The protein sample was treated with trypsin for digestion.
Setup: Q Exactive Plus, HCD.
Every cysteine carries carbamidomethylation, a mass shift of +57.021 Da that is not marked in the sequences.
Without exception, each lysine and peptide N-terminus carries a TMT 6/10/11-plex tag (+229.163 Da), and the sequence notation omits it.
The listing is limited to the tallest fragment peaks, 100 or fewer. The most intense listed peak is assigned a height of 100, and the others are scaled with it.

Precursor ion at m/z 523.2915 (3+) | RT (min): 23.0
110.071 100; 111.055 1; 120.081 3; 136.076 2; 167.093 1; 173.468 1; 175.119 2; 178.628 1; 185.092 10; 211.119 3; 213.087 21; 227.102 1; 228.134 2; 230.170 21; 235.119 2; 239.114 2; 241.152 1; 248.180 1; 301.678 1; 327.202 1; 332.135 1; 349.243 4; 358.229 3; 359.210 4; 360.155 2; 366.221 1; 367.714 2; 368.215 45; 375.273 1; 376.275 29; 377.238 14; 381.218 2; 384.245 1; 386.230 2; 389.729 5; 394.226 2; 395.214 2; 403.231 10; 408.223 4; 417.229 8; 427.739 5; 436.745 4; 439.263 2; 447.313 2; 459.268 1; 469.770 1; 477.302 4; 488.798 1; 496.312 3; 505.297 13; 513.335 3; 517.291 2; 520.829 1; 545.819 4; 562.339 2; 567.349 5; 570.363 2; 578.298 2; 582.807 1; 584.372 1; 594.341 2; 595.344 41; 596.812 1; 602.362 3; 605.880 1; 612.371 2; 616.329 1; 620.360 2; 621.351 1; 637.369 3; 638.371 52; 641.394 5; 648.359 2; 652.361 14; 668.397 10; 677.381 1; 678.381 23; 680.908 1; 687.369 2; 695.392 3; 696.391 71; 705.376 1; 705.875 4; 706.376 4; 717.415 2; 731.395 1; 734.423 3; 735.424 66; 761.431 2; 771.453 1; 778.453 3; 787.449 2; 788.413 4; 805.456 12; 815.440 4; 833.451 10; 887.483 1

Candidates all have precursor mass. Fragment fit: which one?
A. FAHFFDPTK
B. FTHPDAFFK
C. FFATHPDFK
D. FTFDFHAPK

Which one? C, FFATHPDFK.

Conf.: 0.99
Interpreted peaks:
* 110.071 = H immonium
* 696.391 = b4
* 735.424 = y4
* 638.371 = y3
* 368.215 = y4++
* 595.344 = b3
* 376.275 = y1
* 678.381 = b4-H2O
* 213.087 = PD internal
* 230.170 = tag ion
* 377.238 = b1
* 805.456 = a5
* 185.092 = PD-CO internal
* 833.451 = b5
* 668.397 = a4
* 417.229 = b5++
* 427.739 = y5-H2O++
* 567.349 = a3
* 408.223 = b5-H2O++
* 436.745 = y5++
* 359.210 = y4-H2O++
* 349.243 = a1
* 815.440 = b5-H2O
* 120.081 = F immonium
* 496.312 = a2
* 211.119 = TH-CO internal
* 620.360 = y3-H2O
* 360.155 = PDF internal
* 235.119 = HP internal
* 517.291 = precursor-H2O+++
* 239.114 = TH internal
* 717.415 = y4-H2O
Probable second peptide in the scan: AGFPEGVINVVHGAHK (4+), giving b2 358.229, b3 505.297, y2 513.335, y3 584.372, y4 641.394, b5 731.395, y5 778.453, b6 788.413, b7 887.483